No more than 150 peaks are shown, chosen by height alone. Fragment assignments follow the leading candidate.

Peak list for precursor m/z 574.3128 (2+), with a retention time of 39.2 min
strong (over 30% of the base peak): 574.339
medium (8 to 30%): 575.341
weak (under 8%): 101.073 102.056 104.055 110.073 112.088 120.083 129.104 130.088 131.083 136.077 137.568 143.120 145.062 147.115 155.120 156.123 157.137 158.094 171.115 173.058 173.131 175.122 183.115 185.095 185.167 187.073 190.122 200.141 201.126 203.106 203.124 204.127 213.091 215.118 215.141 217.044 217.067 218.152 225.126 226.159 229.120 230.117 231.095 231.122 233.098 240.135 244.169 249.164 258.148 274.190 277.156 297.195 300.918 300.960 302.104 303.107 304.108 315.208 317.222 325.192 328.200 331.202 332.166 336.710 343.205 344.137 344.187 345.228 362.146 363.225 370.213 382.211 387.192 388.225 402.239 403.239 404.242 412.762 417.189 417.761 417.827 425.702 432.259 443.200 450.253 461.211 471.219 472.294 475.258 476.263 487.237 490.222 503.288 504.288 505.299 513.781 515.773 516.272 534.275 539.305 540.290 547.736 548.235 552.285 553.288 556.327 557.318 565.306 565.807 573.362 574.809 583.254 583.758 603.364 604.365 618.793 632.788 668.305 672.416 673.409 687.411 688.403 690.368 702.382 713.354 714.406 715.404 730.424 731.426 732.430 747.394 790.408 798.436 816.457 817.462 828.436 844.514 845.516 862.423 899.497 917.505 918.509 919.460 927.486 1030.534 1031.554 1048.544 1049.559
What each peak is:
y1 +K 147.115
y2 +P 244.169
y3 +S 331.202
y4 +G 388.225
y5 +S 475.258
y7 +LV 687.411
y8 +E 816.457
y9 +T 917.505
y10 +M 1048.544
b2 +VM 231.122
b3 +T 332.166
b4 +E 461.211
y1-H2O 129.104
y1-NH3 130.088
y2-H2O 226.159
y4-H2O 370.213
y8-H2O 798.436
y9-H2O 899.497
y9-H2O++ 450.253
y10-H2O 1030.534
y10-H2O++ 515.773
b4-H2O 443.200
a2 203.124
precursor-H2O++ 565.306
internal TEL 344.187
internal MTE 362.146
immonium E 102.056
immonium M 104.055
a2 isotope 204.127
y5 isotope 476.263
y10-H2O++ isotope 516.272
precursor-H2O++ isotope 565.807
y8 isotope 817.462
y9 isotope 918.509
Match: VMTELVSGSPK, 0.99
Elemental formula: C49H86N12O17S | Calculated mass: 1146.5955 Da | Mass error: +13.6 ppm | Backbone bonds with an ion: 9 of 10 | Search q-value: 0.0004 | Order not fixed by the main ion series: L5-V6

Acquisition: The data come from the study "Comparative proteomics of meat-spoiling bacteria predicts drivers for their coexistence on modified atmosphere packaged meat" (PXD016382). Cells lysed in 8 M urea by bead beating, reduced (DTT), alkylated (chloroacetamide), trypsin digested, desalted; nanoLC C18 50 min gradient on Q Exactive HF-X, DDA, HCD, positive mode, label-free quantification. Experimental condition: material: bacterial cells; medium: meat simulation medium; time: exponential growth phase. The proteins had been digested by trypsin. Acquired on Q Exactive HF-X with HCD.